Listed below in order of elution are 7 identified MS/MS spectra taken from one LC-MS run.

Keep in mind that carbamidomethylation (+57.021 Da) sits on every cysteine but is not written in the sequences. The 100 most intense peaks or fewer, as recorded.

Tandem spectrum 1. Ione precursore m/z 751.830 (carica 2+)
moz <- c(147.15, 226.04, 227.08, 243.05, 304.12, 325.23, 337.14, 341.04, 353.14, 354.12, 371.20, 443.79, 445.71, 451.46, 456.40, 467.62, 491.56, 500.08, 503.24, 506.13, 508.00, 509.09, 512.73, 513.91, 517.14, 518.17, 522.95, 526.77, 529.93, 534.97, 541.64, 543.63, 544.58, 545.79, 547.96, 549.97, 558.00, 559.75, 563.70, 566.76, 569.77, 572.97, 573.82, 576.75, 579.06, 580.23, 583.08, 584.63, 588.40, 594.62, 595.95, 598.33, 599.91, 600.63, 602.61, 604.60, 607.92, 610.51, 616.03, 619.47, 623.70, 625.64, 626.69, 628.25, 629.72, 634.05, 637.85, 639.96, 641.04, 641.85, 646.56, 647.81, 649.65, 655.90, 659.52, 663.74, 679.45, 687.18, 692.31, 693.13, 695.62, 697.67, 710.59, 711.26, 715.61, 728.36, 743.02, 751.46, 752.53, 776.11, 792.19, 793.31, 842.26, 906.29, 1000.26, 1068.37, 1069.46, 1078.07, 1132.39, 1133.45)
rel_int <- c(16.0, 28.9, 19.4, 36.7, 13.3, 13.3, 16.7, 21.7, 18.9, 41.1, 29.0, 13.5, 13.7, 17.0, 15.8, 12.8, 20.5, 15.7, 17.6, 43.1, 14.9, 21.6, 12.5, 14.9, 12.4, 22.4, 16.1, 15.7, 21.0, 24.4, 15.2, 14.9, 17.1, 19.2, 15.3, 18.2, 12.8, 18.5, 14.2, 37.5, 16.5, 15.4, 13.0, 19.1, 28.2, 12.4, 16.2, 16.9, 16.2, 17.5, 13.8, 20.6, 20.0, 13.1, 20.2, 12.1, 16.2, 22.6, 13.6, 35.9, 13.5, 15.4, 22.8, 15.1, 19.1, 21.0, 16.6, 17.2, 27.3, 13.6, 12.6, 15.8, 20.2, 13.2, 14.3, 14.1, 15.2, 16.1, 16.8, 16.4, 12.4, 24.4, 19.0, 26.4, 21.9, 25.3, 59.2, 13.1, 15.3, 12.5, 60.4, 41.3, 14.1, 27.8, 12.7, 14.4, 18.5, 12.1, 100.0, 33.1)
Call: QNQPENPGESM(ox)QK (0.99)
Elemental formula: C59H95N19O25S
Bonds covered: 7 of 12
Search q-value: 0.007
From protein: Membrane protein insertase, YidC/Oxa1 family (HMPREF0389_01248, D6GT11)
Protein's organism: Filifactor alocis
Fragment matches: y1 (147.15), b2-NH3 (226.04), b2 (243.05), b3-H2O (353.14), b3-NH3 (354.12), b3 (371.20), y4 (509.09), y9++ (518.17), y10++ (566.76), b6 (711.26), prec-H2O++ (743.02), y7 (792.19), y8 (906.29), y10 (1132.39), y10 isotope (1133.45)

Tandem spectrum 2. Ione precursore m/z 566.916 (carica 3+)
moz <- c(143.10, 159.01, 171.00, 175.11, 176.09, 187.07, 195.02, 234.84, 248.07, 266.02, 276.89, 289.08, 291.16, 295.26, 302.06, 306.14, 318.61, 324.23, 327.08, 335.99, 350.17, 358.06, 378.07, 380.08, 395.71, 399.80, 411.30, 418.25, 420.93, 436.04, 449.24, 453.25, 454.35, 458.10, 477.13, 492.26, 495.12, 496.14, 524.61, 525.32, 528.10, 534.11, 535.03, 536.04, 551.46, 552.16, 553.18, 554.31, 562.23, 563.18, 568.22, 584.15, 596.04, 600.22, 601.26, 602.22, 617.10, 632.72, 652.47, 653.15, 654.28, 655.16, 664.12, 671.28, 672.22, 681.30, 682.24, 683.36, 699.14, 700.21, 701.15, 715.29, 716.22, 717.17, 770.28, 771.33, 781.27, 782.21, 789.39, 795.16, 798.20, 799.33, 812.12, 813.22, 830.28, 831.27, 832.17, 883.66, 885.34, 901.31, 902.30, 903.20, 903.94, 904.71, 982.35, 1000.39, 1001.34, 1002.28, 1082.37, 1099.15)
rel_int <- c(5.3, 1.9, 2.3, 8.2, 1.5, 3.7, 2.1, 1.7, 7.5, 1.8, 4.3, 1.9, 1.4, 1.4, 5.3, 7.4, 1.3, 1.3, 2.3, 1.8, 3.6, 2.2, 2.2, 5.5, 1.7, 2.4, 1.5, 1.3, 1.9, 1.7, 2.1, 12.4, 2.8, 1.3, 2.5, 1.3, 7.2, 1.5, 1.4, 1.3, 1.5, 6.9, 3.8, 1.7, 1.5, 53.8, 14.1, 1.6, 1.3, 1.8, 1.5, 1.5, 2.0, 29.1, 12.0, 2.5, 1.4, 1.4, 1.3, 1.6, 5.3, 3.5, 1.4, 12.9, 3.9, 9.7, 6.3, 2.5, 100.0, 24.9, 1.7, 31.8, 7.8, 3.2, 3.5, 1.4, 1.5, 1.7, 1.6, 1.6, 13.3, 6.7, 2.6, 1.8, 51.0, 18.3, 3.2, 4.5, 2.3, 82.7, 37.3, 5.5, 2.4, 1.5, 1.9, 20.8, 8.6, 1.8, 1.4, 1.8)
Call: HGANDGFVADDFFMR (0.99)
Elemental formula: C75H103N21O23S
Bonds covered: 12 of 14
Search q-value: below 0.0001
From protein: Uncharacterized protein (HMPREF0389_00797, D6GQ22)
Protein's organism: Filifactor alocis
Fragment matches: y1 (175.11), b2 (195.02), y2 (306.14), b7++ (350.17), y5++ (358.06), b4 (380.08), b8++ (399.80), y3 (453.25), y3 isotope (454.35), b5-H2O (477.13), b5 (495.12), b5 isotope (496.14), b6-H2O (534.11), b6 (552.16), b6 isotope (553.18), y4 (600.22), y4 isotope (601.26), b7-H2O (681.30), b7 (699.14), b7 isotope (700.21), y5 (715.29), y5 isotope (716.22), b8 (798.20), b8 isotope (799.33), y6 (830.28), y6 isotope (831.27), y7 (901.31), y7 isotope (902.30), y8 (1000.39), y8 isotope (1001.34)

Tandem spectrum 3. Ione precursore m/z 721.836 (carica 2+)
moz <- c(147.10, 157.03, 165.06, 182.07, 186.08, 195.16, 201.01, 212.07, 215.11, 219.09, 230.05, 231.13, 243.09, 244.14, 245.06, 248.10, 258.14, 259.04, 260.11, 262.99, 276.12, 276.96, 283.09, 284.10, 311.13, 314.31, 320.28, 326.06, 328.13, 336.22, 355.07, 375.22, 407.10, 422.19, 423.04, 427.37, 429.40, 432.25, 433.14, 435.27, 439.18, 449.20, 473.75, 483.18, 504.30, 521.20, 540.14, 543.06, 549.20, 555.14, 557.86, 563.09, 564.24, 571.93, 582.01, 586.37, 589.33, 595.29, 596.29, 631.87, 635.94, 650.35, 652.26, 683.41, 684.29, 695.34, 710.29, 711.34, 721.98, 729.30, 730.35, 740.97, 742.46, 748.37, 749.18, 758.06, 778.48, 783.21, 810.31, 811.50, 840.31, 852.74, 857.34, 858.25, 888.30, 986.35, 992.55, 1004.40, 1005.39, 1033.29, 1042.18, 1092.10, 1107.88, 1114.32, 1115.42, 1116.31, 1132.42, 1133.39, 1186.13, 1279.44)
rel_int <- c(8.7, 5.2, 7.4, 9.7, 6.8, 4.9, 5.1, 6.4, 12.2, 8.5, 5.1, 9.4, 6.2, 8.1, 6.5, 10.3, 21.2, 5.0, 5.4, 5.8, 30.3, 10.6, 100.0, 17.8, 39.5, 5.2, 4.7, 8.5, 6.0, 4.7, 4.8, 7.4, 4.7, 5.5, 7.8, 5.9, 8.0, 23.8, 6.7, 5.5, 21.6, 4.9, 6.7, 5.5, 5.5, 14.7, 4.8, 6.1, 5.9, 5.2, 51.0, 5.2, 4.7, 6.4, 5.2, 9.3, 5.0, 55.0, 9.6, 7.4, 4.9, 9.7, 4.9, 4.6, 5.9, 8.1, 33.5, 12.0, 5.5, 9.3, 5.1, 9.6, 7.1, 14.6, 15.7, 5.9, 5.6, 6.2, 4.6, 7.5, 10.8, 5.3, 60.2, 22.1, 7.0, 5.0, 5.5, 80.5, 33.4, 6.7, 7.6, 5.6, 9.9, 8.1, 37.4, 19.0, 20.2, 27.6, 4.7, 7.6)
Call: YFQFFDYGVEK (0.99)
Elemental formula: C72H91N13O19
Bonds covered: 9 of 10
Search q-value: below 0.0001
From protein: Serine hydroxymethyltransferase (glyA, D6GS73)
Protein's organism: Filifactor alocis
Fragment matches: y1 (147.10), y2-H2O (258.14), y2 (276.12), a2 (283.09), b2 (311.13), y3 (375.22), b3-NH3 (422.19), y7++ (429.40), y4 (432.25), y4 isotope (433.14), b3 (439.18), y9-H2O++ (557.86), b4 (586.37), y5 (595.29), y5 isotope (596.29), y6 (710.29), y6 isotope (711.34), y7-NH3 (840.31), y7 (857.34), y7 isotope (858.25), y8-H2O (986.35), y8 (1004.40), y8 isotope (1005.39), y9-NH3 (1115.42), y9-NH3 isotope (1116.31), y9 (1132.42)

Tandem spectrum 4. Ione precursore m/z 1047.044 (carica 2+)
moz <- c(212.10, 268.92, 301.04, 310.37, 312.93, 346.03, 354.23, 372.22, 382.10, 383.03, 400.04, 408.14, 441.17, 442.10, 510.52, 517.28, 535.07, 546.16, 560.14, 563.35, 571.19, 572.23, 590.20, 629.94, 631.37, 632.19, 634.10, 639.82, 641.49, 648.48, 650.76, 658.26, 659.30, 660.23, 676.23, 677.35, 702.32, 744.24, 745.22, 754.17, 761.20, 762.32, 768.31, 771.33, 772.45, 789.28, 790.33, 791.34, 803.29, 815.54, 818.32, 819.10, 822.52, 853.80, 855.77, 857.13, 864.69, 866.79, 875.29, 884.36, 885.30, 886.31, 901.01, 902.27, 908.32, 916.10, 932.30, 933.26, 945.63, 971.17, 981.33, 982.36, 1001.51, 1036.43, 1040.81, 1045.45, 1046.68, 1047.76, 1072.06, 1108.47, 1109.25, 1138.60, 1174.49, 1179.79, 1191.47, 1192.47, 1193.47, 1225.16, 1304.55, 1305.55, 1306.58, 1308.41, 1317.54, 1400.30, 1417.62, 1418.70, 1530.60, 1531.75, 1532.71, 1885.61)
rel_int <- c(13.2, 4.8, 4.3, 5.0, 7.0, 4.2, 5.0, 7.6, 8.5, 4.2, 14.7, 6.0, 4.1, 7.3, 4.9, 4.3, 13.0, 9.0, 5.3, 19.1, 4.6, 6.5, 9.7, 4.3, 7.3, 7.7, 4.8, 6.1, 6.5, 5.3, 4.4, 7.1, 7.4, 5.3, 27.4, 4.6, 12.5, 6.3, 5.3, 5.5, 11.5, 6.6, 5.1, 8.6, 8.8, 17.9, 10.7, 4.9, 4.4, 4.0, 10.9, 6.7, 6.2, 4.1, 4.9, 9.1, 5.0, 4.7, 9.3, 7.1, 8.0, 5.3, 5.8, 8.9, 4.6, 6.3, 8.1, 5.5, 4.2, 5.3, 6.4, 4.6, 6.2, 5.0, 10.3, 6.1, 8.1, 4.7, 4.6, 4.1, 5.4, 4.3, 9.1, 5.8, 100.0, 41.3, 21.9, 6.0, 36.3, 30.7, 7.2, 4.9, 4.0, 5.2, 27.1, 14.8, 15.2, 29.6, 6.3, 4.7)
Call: SPNTYLILPLYGENEEIK (0.99)
Elemental formula: C96H149N21O31
Bonds covered: 9 of 17
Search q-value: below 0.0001
From protein: Beta propeller domain protein (HMPREF0389_01149, D6GSR2)
Protein's organism: Filifactor alocis
Fragment matches: b4-H2O (382.10), b4 (400.04), a5 (535.07), b5-NH3 (546.16), y5 (632.19), b6-H2O (658.26), b6-NH3 (659.30), b6 (676.23), b6 isotope (677.35), y6-NH3 (744.24), y6 (761.20), y6 isotope (762.32), b7-H2O (771.33), b7 (789.28), b7 isotope (790.33), y7 (818.32), b8-H2O (884.36), b8-NH3 (885.30), b8-NH3 isotope (886.31), b8 (902.27), y8 (981.33), y10-NH3 (1174.49), y10 (1191.47), y10 isotope (1192.47), y11 (1304.55), y11 isotope (1305.55), y12 (1417.62), y12 isotope (1418.70), y13 (1530.60)

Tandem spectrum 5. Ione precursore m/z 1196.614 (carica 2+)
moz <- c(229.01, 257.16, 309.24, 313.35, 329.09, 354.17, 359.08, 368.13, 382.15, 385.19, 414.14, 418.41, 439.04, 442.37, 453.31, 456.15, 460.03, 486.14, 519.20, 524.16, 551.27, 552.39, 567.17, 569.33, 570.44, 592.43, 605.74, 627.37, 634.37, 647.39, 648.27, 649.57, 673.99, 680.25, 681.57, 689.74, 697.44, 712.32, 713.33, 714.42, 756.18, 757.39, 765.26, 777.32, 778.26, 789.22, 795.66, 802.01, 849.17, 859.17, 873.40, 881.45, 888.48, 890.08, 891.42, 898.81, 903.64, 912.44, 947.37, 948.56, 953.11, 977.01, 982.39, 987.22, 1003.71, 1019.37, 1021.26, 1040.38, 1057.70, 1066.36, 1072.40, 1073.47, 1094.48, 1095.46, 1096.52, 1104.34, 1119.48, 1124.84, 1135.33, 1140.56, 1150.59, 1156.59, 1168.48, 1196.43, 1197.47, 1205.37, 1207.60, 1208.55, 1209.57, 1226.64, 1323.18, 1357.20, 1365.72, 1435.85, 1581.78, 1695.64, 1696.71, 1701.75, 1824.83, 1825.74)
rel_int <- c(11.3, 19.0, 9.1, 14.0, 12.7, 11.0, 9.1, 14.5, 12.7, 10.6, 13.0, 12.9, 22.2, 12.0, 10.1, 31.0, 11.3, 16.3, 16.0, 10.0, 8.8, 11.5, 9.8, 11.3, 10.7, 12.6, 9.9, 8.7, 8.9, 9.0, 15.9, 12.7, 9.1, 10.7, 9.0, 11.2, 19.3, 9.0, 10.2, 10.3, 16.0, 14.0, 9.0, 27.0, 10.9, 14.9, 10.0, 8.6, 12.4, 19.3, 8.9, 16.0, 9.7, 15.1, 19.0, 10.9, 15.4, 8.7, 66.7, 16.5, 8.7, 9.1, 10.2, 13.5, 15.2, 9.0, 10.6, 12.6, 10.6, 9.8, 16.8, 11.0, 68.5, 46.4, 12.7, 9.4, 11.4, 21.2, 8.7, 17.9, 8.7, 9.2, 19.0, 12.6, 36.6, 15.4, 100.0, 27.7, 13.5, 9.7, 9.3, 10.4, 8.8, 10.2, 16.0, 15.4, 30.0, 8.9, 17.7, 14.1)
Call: GAAGQAIQNM(ox)NIIFGLEETTGLK (0.99)
Elemental formula: C103H170N28O35S
Bonds covered: 13 of 22
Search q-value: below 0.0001
From protein: N-acetyl-gamma-glutamyl-phosphate reductase (argC, D6GTX7)
Protein's organism: Filifactor alocis
Fragment matches: a4 (229.01), b4 (257.16), b5-NH3 (368.13), b5 (385.19), b6-NH3 (439.04), b6 (456.15), y5 (519.20), b7-H2O (551.27), b7 (569.33), y6 (648.27), b8-NH3 (680.25), b8 (697.44), y7 (777.32), y7 isotope (778.26), y8-NH3 (873.40), y16++ (912.44), y9 (947.37), y9 isotope (948.56), b11 (1072.40), b11 isotope (1073.47), y10 (1094.48), y10 isotope (1095.46), b12-NH3 (1168.48), y11 (1207.60), y11 isotope (1208.55), y14 (1581.78)

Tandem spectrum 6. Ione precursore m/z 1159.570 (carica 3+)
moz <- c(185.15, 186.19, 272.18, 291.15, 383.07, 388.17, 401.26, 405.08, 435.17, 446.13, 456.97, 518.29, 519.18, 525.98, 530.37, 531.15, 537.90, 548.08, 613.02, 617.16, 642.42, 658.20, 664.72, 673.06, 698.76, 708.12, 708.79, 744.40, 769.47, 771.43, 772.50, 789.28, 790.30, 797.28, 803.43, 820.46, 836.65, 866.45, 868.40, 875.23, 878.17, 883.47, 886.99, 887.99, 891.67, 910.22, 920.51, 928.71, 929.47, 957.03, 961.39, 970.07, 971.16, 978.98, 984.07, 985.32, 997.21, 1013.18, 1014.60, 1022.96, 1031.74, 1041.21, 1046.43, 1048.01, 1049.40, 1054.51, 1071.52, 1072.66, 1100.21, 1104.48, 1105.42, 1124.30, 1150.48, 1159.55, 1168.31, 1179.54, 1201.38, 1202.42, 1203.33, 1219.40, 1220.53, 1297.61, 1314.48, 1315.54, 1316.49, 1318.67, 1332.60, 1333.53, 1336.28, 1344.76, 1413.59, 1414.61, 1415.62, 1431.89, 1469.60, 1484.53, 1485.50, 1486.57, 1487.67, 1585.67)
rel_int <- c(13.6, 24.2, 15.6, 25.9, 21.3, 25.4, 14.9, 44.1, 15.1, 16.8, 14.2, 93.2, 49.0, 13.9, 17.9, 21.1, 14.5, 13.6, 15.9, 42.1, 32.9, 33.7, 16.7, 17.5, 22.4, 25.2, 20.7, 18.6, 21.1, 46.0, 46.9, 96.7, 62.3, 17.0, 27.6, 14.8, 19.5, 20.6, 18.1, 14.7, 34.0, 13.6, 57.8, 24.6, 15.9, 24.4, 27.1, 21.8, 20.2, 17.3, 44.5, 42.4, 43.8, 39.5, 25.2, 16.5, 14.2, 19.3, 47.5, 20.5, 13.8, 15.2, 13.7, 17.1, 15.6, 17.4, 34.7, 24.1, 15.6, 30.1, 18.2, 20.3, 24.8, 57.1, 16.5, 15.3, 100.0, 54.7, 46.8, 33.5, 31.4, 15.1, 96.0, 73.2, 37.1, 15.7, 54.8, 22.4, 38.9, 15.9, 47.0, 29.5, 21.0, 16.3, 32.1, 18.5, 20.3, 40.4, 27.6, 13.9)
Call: LGAFGLTEPNAGTDAAGQTTTAVLDGDEWVLNGSK (0.99)
Elemental formula: C150H234N40O55
Bonds covered: 16 of 34
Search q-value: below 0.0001
From protein: Acyl-CoA dehydrogenase, C-terminal domain protein (HMPREF0389_00744, D6GPX1)
Protein's organism: Filifactor alocis
Fragment matches: y3 (291.15), y4 (405.08), b5 (446.13), y5 (518.29), y6 (617.16), b17++ (772.50), b8 (789.28), b8 isotope (790.30), y7 (803.43), b9-H2O (868.40), b19++ (886.99), b21-H2O++ (978.98), b22-H2O++ (1014.60), y20++ (1031.74), b11 (1071.52), b11 isotope (1072.66), y10 (1104.48), y10 isotope (1105.42), y22++ (1124.30), y11 (1219.40), y11 isotope (1220.53), y12 (1332.60), y12 isotope (1333.53), y27++ (1344.76), b16-NH3 (1469.60), b16 (1486.57), b16 isotope (1487.67), y15-H2O (1585.67)

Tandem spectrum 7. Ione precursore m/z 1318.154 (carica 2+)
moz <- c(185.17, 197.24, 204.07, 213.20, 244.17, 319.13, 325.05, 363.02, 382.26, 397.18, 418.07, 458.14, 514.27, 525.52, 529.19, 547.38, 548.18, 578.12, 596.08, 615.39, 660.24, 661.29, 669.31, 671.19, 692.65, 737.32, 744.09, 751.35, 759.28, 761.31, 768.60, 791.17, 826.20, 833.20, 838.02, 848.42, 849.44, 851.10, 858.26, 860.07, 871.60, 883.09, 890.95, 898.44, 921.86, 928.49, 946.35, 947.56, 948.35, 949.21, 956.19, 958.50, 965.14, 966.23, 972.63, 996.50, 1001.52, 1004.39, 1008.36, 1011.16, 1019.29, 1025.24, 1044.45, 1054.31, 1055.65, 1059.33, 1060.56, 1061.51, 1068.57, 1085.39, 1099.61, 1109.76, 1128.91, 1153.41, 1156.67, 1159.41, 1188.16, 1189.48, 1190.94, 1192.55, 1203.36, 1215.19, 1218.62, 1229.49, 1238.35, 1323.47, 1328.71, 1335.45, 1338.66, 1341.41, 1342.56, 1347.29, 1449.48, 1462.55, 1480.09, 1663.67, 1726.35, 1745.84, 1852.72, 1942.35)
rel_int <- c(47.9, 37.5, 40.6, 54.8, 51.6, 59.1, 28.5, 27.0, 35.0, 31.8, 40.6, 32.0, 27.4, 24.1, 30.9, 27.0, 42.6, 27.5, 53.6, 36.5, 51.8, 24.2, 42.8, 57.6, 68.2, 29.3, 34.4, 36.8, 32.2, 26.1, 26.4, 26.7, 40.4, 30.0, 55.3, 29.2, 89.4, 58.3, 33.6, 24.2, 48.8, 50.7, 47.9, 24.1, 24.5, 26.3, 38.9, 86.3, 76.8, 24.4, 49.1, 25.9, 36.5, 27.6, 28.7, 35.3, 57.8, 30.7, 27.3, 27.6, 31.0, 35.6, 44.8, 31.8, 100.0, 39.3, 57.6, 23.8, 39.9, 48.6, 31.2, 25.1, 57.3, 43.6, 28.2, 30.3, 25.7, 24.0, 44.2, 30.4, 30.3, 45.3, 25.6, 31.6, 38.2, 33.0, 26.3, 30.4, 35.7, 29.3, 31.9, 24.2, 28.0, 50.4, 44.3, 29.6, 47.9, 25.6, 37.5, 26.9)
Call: IVLTDENGNDVEFELVSTLEVDGK (0.99)
Elemental formula: C114H183N27O44
Bonds covered: 12 of 23
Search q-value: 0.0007
From protein: UPF0473 protein HMPREF0389_00965 (HMPREF0389_00965, D6GQJ0)
Protein's organism: Filifactor alocis
Fragment matches: a2 (185.17), y2 (204.07), b2 (213.20), y3 (319.13), y4 (418.07), a5 (514.27), y5 (547.38), y6 (660.24), y6 isotope (661.29), b6 (671.19), y7 (761.31), y8 (848.42), a9 (928.49), y9 (947.56), y10 (1060.56), y10 isotope (1061.51), y11 (1189.48)

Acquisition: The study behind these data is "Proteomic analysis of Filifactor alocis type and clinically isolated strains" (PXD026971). This one is from Filifactor alocis. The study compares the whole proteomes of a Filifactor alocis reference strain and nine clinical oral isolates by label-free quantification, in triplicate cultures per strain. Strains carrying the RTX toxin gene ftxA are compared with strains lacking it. Protease used: trypsin. Tandem mass spectra were obtained on Orbitrap Fusion by means of HCD fragmentation. Fragment m/z values are accurate only to about 0.5.